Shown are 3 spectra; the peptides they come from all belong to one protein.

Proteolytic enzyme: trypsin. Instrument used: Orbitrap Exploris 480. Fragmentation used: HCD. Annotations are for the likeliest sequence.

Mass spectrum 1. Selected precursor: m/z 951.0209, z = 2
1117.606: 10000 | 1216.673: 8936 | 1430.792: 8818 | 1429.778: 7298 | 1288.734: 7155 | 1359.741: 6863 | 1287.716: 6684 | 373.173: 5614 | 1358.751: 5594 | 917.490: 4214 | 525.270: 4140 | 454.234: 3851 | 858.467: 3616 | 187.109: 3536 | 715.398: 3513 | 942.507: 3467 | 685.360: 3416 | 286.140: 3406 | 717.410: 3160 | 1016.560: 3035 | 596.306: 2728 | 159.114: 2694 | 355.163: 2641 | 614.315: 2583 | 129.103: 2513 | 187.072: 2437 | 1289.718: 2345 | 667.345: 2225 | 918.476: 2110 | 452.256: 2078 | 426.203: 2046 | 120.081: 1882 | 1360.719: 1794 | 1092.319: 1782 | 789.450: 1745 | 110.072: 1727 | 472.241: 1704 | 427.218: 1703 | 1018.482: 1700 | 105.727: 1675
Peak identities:
  110.072 immonium H
  120.081 immonium F
  129.103 y1-H2O
  159.114 a2
  187.072 internal GE
  187.109 b2
  286.140 internal VGE
  355.163 b4-H2O
  373.173 b4
  452.256 y4
  454.234 b5-H2O
  472.241 b5
  525.270 b6-H2O
  596.306 b7-H2O
  614.315 b7
  667.345 b8-H2O
  685.360 b8
  715.398 y14 2+
  717.410 y6
  917.490 y8
  942.507 precursor-NH3 2+
  1016.560 y9
  1117.606 y10
  1216.673 y11
  1287.716 y12
  1358.751 y13
  1429.778 y14
  1430.792 y14 isotope
Top hit: SVGEVAAAVTVEAHKFSAK, probability 0.99

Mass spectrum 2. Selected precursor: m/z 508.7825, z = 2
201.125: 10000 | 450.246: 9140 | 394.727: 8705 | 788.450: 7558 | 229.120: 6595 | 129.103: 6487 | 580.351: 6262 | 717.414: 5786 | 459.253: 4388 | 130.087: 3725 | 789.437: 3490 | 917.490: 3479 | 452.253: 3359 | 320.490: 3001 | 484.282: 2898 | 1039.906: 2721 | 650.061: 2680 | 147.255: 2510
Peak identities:
  129.103 y1-H2O
  130.087 y1-NH3
  201.125 a2
  229.120 b2
  394.727 y7 2+
  450.246 y8-H2O 2+
  452.253 y4
  459.253 y8 2+
  580.351 y5
  717.414 y6
  788.450 y7
  917.490 y8
Top hit: VEAHKFSAK, probability 0.99

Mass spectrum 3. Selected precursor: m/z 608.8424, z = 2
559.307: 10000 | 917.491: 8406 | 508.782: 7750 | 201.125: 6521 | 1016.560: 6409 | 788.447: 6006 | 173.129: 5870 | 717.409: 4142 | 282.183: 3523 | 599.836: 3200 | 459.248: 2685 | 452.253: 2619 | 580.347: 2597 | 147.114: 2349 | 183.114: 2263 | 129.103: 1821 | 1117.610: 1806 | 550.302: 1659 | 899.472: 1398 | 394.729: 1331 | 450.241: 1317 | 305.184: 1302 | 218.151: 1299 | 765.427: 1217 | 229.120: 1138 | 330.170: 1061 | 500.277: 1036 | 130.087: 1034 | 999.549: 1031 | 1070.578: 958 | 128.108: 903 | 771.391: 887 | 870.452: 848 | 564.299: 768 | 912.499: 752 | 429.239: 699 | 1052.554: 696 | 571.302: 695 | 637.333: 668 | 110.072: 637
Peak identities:
  110.072 immonium H
  129.103 y1-H2O
  130.087 y1-NH3
  147.114 y1
  173.129 a2
  183.114 b2-H2O
  201.125 b2
  218.151 y2
  229.120 internal VE
  282.183 b3-H2O
  305.184 y3
  330.170 internal TVE
  394.729 y7 2+
  429.239 b4
  450.241 y8-H2O 2+
  452.253 y4
  459.248 y8 2+
  500.277 b5
  508.782 y9 2+
  550.302 y10-H2O 2+
  559.307 y10 2+
  580.347 y5
  599.836 precursor-H2O 2+
  637.333 b6
  717.409 y6
  765.427 b7
  788.447 y7
  899.472 y8-H2O
  912.499 b8
  917.491 y8
  1016.560 y9
  1052.554 b10-H2O
  1070.578 b10
  1117.610 y10
Top hit: VTVEAHKFSAK, probability 0.99

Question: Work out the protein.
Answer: Large ribosomal subunit protein uL15 (rplO, A0A4P6HP19, Solidesulfovibrio carbinolicus).

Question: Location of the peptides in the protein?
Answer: SVGEVAAAVTVEAHKFSAK (114-132), VTVEAHKFSAK (122-132), VEAHKFSAK (124-132).

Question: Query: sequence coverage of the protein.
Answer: That is 19 of 159 residues, so 12%.